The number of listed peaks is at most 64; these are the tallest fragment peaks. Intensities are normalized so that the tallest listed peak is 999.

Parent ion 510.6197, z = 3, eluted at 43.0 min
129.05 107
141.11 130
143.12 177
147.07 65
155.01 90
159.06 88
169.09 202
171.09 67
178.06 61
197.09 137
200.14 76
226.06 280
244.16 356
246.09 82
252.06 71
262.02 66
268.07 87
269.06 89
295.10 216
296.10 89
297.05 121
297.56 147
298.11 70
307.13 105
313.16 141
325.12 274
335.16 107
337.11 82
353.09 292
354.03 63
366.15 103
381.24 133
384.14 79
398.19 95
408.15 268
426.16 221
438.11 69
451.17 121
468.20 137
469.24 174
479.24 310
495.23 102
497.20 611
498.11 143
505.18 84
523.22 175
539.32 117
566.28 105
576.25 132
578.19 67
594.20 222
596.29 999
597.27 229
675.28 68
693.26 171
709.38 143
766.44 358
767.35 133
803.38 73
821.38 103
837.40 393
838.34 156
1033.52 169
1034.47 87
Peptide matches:
#1 APGASIPVAGLGASHPK	secure
PTMs: none
Calculated monoisotopic mass: 1528.8362 Da
Explained intensity: 65%
Neutral mass: 1528.837 Da
Residues whose order the peaks leave open: A1-P2
Annotation:
129.05 107 y1-H2O
141.11 130 a2
143.12 177 ?
147.07 65 y1
155.01 90 ?
159.06 88 ?
169.09 202 b2
171.09 67 ?
178.06 61 ?
197.09 137 ?
200.14 76 ?
226.06 280 b3
244.16 356 y2
246.09 82 ?
252.06 71 ?
262.02 66 ?
268.07 87 ?
269.06 89 ?
295.10 216 ?
296.10 89 ?
297.05 121 b4
297.56 147 ?
298.11 70 ?
307.13 105 ?
313.16 141 ?
325.12 274 ?
335.16 107 ?
337.11 82 ?
353.09 292 ?
354.03 63 ?
366.15 103 b5-H2O
381.24 133 y3
384.14 79 b5
398.19 95 ?
408.15 268 ?
426.16 221 ?
438.11 69 ?
451.17 121 y4-NH3
468.20 137 y4
469.24 174 a6 or y10^2
479.24 310 b6-H2O
495.23 102 ?
497.20 611 b6
498.11 143 b6 13C
505.18 84 ?
523.22 175 ?
539.32 117 y5
566.28 105 a7 or b14-H2O^2
576.25 132 b7-H2O
578.19 67 y6-H2O
594.20 222 b7
596.29 999 y6
597.27 229 y6 13C
675.28 68 b8-H2O
693.26 171 b8
709.38 143 y7
766.44 358 y8
767.35 133 y8 13C
803.38 73 b10-H2O
821.38 103 b10
837.40 393 y9
838.34 156 y9 13C
1033.52 169 y11
1034.47 87 y11 13C

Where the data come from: enzyme=trypsin. Which fragmentation method? HCD. Fragment tolerance: 0.5 m/z.